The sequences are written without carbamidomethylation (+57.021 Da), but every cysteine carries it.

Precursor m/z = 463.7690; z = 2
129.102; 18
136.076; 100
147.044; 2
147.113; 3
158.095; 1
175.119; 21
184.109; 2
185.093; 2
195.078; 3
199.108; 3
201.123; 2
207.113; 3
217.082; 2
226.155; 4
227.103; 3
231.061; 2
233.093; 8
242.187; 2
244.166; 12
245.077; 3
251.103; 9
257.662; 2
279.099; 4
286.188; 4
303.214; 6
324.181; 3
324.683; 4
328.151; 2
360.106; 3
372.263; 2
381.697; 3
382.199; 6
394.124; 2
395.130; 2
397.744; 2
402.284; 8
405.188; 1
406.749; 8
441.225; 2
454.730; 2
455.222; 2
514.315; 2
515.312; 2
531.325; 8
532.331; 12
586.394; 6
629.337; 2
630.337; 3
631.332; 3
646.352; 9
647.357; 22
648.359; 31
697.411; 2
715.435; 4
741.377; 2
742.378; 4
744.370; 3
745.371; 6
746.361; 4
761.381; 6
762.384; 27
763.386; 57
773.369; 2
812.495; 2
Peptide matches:
1. NPETLKPK, 0.99
Molecular formula: C41H71N11O13
Matched intensity: 15%
Cleavages seen: 6 of 7
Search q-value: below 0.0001
Order taken from the database: T4-L5
Identified fragments:
129.102; 18 (y1-H2O)
136.076; 100 (?)
147.044; 2 (?)
147.113; 3 (y1)
158.095; 1 (?)
175.119; 21 (?)
184.109; 2 (a2)
185.093; 2 (?)
195.078; 3 (b2-NH3)
199.108; 3 (?)
201.123; 2 (?)
207.113; 3 (?)
217.082; 2 (?)
226.155; 4 (y2-H2O)
227.103; 3 (?)
231.061; 2 (?)
233.093; 8 (?)
242.187; 2 (?)
244.166; 12 (y2)
245.077; 3 (?)
251.103; 9 (?)
257.662; 2 (?)
279.099; 4 (?)
286.188; 4 (?)
303.214; 6 (?)
324.181; 3 (?)
324.683; 4 (?)
328.151; 2 (internal PET)
360.106; 3 (?)
372.263; 2 (y3)
381.697; 3 (?)
382.199; 6 (b7-NH3 2+)
394.124; 2 (?)
395.130; 2 (?)
397.744; 2 (y7-H2O 2+)
402.284; 8 (?)
405.188; 1 (?)
406.749; 8 (y7 2+)
441.225; 2 (?)
454.730; 2 (?)
455.222; 2 (?)
514.315; 2 (?)
515.312; 2 (?)
531.325; 8 (?)
532.331; 12 (?)
586.394; 6 (y5)
629.337; 2 (?)
630.337; 3 (?)
631.332; 3 (?)
646.352; 9 (?)
647.357; 22 (?)
648.359; 31 (?)
697.411; 2 (?)
715.435; 4 (y6)
741.377; 2 (?)
742.378; 4 (?)
744.370; 3 (?)
745.371; 6 (?)
746.361; 4 (?)
761.381; 6 (?)
762.384; 27 (?)
763.386; 57 (?)
773.369; 2 (?)
812.495; 2 (y7)

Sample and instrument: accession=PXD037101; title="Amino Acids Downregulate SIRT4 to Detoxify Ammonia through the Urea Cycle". Species sampled: Mus musculus. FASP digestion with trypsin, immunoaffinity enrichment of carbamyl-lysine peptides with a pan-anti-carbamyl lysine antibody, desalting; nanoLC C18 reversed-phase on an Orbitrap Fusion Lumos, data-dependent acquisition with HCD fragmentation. Experimental condition: material: liver; extract: carbamyl-lysine peptide immunoenrichment. Proteins were subjected to digestion with trypsin. The peptide ions were fragmented by HCD; the mass spectrometer was Orbitrap Fusion Lumos.